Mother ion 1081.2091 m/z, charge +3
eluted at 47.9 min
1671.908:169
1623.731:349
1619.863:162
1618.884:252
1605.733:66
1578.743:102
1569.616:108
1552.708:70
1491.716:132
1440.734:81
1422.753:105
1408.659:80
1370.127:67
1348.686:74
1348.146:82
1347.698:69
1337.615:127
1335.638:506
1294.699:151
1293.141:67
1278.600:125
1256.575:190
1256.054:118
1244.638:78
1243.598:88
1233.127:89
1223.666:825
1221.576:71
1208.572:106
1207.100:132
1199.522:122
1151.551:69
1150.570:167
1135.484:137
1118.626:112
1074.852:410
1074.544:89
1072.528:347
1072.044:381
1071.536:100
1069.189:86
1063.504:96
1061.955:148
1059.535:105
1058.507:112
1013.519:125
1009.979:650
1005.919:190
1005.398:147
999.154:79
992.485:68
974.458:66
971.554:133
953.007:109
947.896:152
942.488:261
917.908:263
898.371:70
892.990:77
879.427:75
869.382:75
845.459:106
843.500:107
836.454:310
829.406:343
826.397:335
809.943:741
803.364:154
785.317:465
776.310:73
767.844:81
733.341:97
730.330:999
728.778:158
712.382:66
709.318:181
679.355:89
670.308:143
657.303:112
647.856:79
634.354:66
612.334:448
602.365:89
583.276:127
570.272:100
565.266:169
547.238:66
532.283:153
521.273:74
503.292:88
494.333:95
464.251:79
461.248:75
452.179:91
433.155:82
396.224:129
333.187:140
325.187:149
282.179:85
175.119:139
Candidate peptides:
#1 ALPC[Carbamidomethyl]QSPDPELEAGSAPVQAPLALVPEEAER [0.99]
Mods: carbamidomethylation on C4
Intensity explained: 41%
Bond coverage: 18 of 30
Neutral mass: 3240.605 Da
Fragment annotation: 175.12 y1; 730.33 y6; 829.41 y7; 942.49 y8; 1013.52 y9; 1223.67 y11; 612.33 y11²⁺; 1294.70 y12; 647.86 y12²⁺; 1422.75 y13; 1618.88 y15; 809.94 y15²⁺; 845.46 y16²⁺; 953.01 y19²⁺; 1244.64 y24²⁺; 1293.14 y25²⁺; 282.18 b3; 570.27 b5; 657.30 b6; 869.38 b8; 1208.57 b11; 1337.62 b12; 1408.66 b13; 1552.71 b15; 1623.73 b16; 1671.91 y16-H2O; 836.45 y16-H2O²⁺; 1605.73 b16-H2O; 325.19 internal PVQ; 396.22 internal APVQ; 494.33 internal PLALV

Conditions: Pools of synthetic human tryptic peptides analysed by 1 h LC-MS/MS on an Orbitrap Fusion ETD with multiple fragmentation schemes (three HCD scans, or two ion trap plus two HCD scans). Experimental condition: run type: standard. Fragmented using HCD. Material: synthetic peptides.